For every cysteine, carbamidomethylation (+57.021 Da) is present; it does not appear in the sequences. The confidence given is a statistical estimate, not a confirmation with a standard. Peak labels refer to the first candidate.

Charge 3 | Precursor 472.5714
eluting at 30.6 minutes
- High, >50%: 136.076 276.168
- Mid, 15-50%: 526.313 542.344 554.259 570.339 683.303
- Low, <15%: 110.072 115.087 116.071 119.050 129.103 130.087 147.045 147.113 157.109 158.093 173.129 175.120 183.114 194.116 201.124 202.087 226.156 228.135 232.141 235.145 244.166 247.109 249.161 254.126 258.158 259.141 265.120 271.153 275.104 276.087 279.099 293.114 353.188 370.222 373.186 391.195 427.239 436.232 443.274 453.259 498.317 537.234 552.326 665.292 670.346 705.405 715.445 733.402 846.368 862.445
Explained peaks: 175.120 = y_1 +R, 276.168 = y_2 +T, 391.195 = y_3 +D, 554.259 = y_4 +Y, 683.303 = y_5 +E, 846.368 = y_6 +Y, 271.153 = b_2 +NR, 370.222 = b_3 +V, 570.339 = b_5 +TV, 733.402 = b_6 +Y, 862.445 = b_7 +E, 157.109 = y_1-H2O, 158.093 = y_1-NH3, 258.158 = y_2-H2O, 259.141 = y_2-NH3, 373.186 = y_3-H2O, 537.234 = y_4-NH3, 665.292 = y_5-H2O, 254.126 = b_2-NH3, 453.259 = b_4-H2O, 552.326 = b_5-H2O, 542.344 = a_5, 705.405 = a_6, 173.129 = internal VT-CO, 183.114 = internal VT-H2O, 201.124 = internal VT, 265.120 = internal YE-CO, 275.104 = internal YE-H2O, 279.099 = internal YD, 293.114 = internal YE, 136.076 = immonium Y
Likeliest peptide: NRVTVYEYDTR
ID confidence: very high
Lower-ranked matches: none
Modified residues: none
Formula: C61H94N18O21
Source protein: Kelch repeat and BTB domain-containing protein 7 (KBTBD7, Q8WVZ9)
Species: Homo sapiens

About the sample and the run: The sample derives from Homo sapiens. Digestion protease: trypsin. Which fragmentation method? HCD.